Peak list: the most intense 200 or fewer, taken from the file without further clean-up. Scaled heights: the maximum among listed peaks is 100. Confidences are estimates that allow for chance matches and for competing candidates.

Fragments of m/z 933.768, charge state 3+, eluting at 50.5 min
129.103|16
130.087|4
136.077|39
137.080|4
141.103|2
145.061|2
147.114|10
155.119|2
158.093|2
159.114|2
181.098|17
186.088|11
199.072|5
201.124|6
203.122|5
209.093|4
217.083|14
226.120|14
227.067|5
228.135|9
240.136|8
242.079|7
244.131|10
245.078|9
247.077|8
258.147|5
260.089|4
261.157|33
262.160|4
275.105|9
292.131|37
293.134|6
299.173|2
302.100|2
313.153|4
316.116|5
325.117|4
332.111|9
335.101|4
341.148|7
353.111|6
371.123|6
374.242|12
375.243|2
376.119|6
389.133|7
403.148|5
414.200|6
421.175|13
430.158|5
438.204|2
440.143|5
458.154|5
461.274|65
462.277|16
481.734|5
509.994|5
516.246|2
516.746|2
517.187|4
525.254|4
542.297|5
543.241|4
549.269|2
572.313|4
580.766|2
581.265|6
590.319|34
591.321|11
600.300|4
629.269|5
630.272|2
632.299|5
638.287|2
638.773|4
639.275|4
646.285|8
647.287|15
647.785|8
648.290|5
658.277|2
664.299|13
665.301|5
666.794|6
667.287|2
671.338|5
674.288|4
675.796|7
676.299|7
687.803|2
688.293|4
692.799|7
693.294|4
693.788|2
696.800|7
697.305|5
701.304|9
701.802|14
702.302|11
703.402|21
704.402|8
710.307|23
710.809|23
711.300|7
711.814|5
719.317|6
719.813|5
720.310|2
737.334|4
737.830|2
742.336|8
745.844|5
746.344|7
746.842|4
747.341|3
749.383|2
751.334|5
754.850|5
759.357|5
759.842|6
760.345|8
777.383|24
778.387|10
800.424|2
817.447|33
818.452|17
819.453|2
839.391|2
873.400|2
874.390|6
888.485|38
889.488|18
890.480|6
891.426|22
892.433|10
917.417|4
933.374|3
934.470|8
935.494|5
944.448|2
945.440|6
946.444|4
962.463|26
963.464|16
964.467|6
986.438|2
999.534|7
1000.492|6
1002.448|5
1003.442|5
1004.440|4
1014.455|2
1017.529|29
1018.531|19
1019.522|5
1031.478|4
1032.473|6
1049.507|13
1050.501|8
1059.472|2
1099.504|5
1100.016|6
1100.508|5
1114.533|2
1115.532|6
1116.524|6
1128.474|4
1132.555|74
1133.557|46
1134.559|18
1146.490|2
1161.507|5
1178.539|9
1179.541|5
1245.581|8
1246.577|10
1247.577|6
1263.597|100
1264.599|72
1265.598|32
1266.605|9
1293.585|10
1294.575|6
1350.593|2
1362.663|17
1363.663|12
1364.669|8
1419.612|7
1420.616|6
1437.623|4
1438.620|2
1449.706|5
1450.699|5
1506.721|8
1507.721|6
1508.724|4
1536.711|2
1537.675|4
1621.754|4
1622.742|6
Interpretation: YQEKDINASEN[+0.9840]GSVMDEANLESLNK, probability 99%
Formula: C115H183N31O48S; Intensity explained: 79%; Cleavages seen: 23 of 24; From protein: Solute carrier organic anion transporter family member 1B1 (SLCO1B1, Q9Y6L6); Residues: 651-675; Order not shown by the fragments: Y1-Q2
Annotation:
y1-H2O	129.103
y1-NH3	130.087
immonium Y	136.077
immonium Y isotope	137.080
internal GS	145.061
y1	147.114
internal NA-CO	158.093
internal NA	186.088
internal SE-H2O	199.072
internal SL	201.124
internal SE	217.083
internal EN[+0.9840]-H2O	227.067
internal IN	228.135
internal EK-H2O	240.136
internal N[+0.9840]GS-H2O	242.079
y2-NH3	244.131
internal EN[+0.9840]	245.078
internal MD	247.077
internal EK	258.147
internal N[+0.9840]GS	260.089
y2	261.157
y2 isotope	262.160
b2-NH3	275.105
b2	292.131
b2 isotope	293.134
internal INA	299.173
internal EN[+0.9840]G	302.100
internal DEA	316.116
internal SEN[+0.9840]	332.111
y3	374.242
y3 isotope	375.243
internal MDE	376.119
internal SEN[+0.9840]G	389.133
internal ASEN[+0.9840]	403.148
internal DINA	414.200
b3	421.175
internal DEAN	430.158
y4	461.274
y4 isotope	462.277
b8²⁺	481.734
b9-H2O²⁺	516.246
b9-H2O²⁺ isotope	516.746
b9²⁺	525.254
b4	549.269
y5-H2O	572.313
b10-H2O²⁺	580.766
b10-NH3²⁺	581.265
y5	590.319
y5 isotope	591.321
y11²⁺	632.299
b11-H2O²⁺	638.287
b11-NH3²⁺	638.773
b11-NH3²⁺ isotope	639.275
b5-H2O	646.285
b11²⁺	647.287
b11²⁺ isotope	647.785
b11²⁺ 2nd isotope	648.290
b5	664.299
b5 isotope	665.301
b12-H2O²⁺	666.794
b12-NH3²⁺	667.287
b12²⁺	675.796
b12²⁺ isotope	676.299
y6	703.402
y6 isotope	704.402
b13-H2O²⁺	710.307
b13-H2O²⁺ isotope	710.809
b13²⁺	719.317
b13²⁺ isotope	719.813
b13²⁺ 2nd isotope	720.310
a6	749.383
b14-H2O²⁺	759.842
b14-H2O²⁺ isotope	760.345
b6	777.383
b6 isotope	778.387
y7-NH3	800.424
y7	817.447
y7 isotope	818.452
y7 2nd isotope	819.453
y8	888.485
y8 isotope	889.488
b7	891.426
b7 isotope	892.433
a8	934.470
b8-H2O	944.448
b8-NH3	945.440
b8-NH3 isotope	946.444
b8	962.463
b8 isotope	963.464
b8 2nd isotope	964.467
y9-NH3	1000.492
y9	1017.529
y9 isotope	1018.531
b9-H2O	1031.478
b9-NH3	1032.473
y10-NH3	1115.532
y10	1132.555
y10 isotope	1133.557
y10 2nd isotope	1134.559
b10-NH3	1161.507
b10	1178.539
b10 isotope	1179.541
y11-H2O	1245.581
y11-NH3	1246.577
y11-NH3 isotope	1247.577
y11	1263.597
y11 isotope	1264.599
y11 2nd isotope	1265.598
y11 3rd isotope	1266.605
b12	1350.593
y12	1362.663
y12 isotope	1363.663
y12 2nd isotope	1364.669
b13-H2O	1419.612
b13-H2O isotope	1420.616
b13	1437.623
b13 isotope	1438.620
y13	1449.706
y13 isotope	1450.699
y14	1506.721
y14 isotope	1507.721
y14 2nd isotope	1508.724
y15	1621.754

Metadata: The specimen is from Homo sapiens. Proteins were cut into peptides with trypsin. Ions fragmented via HCD.